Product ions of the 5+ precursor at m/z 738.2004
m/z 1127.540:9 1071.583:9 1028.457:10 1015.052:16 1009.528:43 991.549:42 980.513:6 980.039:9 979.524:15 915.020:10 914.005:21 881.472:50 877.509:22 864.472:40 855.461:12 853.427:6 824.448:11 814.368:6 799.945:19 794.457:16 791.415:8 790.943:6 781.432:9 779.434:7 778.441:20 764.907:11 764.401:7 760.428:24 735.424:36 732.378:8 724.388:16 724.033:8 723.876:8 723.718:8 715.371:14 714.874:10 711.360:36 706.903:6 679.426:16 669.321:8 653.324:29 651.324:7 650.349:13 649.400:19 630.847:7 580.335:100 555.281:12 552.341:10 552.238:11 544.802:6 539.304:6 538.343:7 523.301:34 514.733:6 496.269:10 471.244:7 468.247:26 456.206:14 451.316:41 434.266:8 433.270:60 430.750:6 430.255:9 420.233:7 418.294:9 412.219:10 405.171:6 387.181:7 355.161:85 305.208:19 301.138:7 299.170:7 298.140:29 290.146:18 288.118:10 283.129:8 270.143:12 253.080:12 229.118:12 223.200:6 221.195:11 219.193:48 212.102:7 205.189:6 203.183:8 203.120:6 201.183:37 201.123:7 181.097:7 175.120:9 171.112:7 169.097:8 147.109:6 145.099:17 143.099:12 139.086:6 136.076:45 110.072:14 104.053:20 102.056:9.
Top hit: [iTRAQ8plex]-QFPTVNPATGEVIAMVEEGDK[iTRAQ8plex]ADVEK[iTRAQ8plex]
Conf.: high, 99%
Other candidates: nothing close
Modified residues: an iTRAQ 8-plex tag on the N-terminus, an iTRAQ 8-plex tag on K21 and an iTRAQ 8-plex tag on K26
Formula: C141[13C]21H264N39[15N]3O52S
Calculated monoisotopic mass: 3685.9641 Da
Share of listed intensity explained: 39%
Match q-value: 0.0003
Protein's organism: Penaeus vannamei
Peak annotations: 102.056 imm(E), 104.053 imm(M), 270.143 int(PAT), 288.118 int(TGE), 412.219 int(PTVN), 433.270 b1, 451.316 y1, 456.206 int(PATGE), 552.341 a2, 555.281 int(PATGEV), 580.335 b2, 649.400 y6 2+, 679.426 y3, 706.903 y7 2+, 735.424 y8 2+, 760.428 b4-H2O, 778.441 b4, 790.943 y9-H2O 2+, 794.457 y4, 799.945 y9 2+, 855.461 y10-H2O 2+, 864.472 y10 2+, 877.509 b5, 914.005 y11 2+, 979.524 y12 2+, 991.549 b6, 1015.052 y13 2+, 1071.583 y14 2+

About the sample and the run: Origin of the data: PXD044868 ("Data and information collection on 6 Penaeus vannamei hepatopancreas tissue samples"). Species sampled: Penaeus vannamei. Sample details: material: hepatopancreas; treatment: white spot syndrome virus infection; time: 12 h post infection. The proteins had been digested by trypsin. Acquisition instrument: Q Exactive HF.